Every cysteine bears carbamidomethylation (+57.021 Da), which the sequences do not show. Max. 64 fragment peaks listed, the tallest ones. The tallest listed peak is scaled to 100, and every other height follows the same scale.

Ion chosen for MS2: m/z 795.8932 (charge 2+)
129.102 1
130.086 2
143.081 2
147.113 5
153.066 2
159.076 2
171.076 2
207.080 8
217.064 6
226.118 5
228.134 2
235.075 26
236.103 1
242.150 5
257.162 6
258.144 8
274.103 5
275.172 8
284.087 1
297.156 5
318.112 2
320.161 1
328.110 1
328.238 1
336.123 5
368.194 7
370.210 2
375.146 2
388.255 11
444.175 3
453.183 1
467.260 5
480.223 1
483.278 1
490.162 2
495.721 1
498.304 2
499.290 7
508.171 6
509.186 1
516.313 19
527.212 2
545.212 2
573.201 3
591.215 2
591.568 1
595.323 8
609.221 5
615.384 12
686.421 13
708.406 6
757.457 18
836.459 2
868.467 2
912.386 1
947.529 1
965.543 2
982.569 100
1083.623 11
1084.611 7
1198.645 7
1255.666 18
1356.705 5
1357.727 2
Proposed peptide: M(+15.99)STGDTPQAAVQIQK
Est. probability: 99%
Mods: oxidation on M1
Elemental formula: C65H111N19O25S
Calculated mass: 1589.7719 Da
Explained intensity: 88%
Bonds covered: 12 of 14
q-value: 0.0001
Protein match: Cell division cycle 5-like protein (LOC113500681, A0A7E5WA39)
Position in protein: 449-463
Protein's organism: Trichoplusia ni
Observed mass: 1589.772 Da
Residues the ladder does not order: M1-S2, P7-Q8
Fragment ions:
129.102 1 y1-H2O
130.086 2 y1-NH3
143.081 2 internal AA
147.113 5 y1
153.066 2 ?
159.076 2 internal TG
171.076 2 b2-CH4SO
207.080 8 a2
217.064 6 b2-H2O
226.118 5 internal PQ
228.134 2 internal VQ
235.075 26 b2
236.103 1 ?
242.150 5 internal QI
257.162 6 y2-H2O
258.144 8 y2-NH3
274.103 5 internal TGD
275.172 8 y2
284.087 1 ?
297.156 5 internal PQA
318.112 2 b3-H2O
320.161 1 ?
328.110 1 ?
328.238 1 ?
336.123 5 b3
368.194 7 internal PQAA
370.210 2 internal QIQ
375.146 2 ?
388.255 11 y3
444.175 3 b5-CH4SO
453.183 1 ?
467.260 5 internal PQAAV
480.223 1 ?
483.278 1 y9-NH3^2
490.162 2 b5-H2O
495.721 1 ?
498.304 2 y4-H2O
499.290 7 y4-NH3
508.171 6 b5
509.186 1 ?
516.313 19 y4
527.212 2 ?
545.212 2 ?
573.201 3 ?
591.215 2 ?
591.568 1 ?
595.323 8 internal PQAAVQ
609.221 5 b6
615.384 12 y5
686.421 13 y6
708.406 6 ?
757.457 18 y7
836.459 2 ?
868.467 2 ?
912.386 1 ?
947.529 1 ?
965.543 2 y9-NH3
982.569 100 y9
1083.623 11 y10
1084.611 7 ?
1198.645 7 y11
1255.666 18 y12
1356.705 5 y13
1357.727 2 ?

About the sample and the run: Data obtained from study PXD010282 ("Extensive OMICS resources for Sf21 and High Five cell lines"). Species listed for the study: Spodoptera frugiperda and Trichoplusia ni. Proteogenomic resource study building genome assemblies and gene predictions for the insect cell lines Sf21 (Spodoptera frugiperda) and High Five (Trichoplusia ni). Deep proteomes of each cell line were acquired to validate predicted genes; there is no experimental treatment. The sample: strain: High Five; material: cells; extract: tryptic peptides, high pH reversed-phase prefractionated; method: MaxQuant Andromeda peak list, HCD FTMS. The protein sample was treated with trypsin for digestion. Fragment m/z values are singly charged equivalents where a charge could be assigned, and as recorded otherwise.